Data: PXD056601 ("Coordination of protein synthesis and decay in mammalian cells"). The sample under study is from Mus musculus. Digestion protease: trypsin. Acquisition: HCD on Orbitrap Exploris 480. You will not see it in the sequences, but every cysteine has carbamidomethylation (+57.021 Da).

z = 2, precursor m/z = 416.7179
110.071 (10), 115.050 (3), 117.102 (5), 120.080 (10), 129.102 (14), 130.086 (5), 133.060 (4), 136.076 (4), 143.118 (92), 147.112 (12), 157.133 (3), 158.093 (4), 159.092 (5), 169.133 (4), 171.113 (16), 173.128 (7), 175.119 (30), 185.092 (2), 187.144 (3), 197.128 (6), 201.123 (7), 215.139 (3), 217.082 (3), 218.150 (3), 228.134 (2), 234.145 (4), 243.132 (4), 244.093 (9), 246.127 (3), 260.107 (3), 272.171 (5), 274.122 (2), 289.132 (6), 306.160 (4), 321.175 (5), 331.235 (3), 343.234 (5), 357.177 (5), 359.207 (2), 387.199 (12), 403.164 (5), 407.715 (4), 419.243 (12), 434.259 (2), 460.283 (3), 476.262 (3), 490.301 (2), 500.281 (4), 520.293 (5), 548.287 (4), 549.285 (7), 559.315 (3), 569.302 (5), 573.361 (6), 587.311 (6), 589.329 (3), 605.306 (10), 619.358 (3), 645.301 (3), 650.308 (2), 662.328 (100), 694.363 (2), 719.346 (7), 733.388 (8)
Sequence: GLGGELMR [0.90] / LGADLMGR [0.05]
Another sequence also explains some of the peaks.
Modifications: none
Formula: C34H61N11O11S
Theoretical neutral mass: 831.4273 Da
Precursor error: -7.2 ppm
Cleavages seen: 6 of 7
Neutral mass: 831.421 Da
Stretches of unproven order: G1-L2
Annotation (first sequence):
y1: 175.119
y2: 306.160
y3: 419.243
y4: 548.287
y5: 605.306
y6: 662.328
b2: 171.113
b3: 228.134
y1-NH3: 158.093
y2-NH3: 289.132
y6-NH3: 645.301
a2: 143.118
prec-H2O^2: 407.715
int GG: 115.050
int EL-CO: 215.139
int EL: 243.132
int GGE: 244.093
int LGGE: 357.177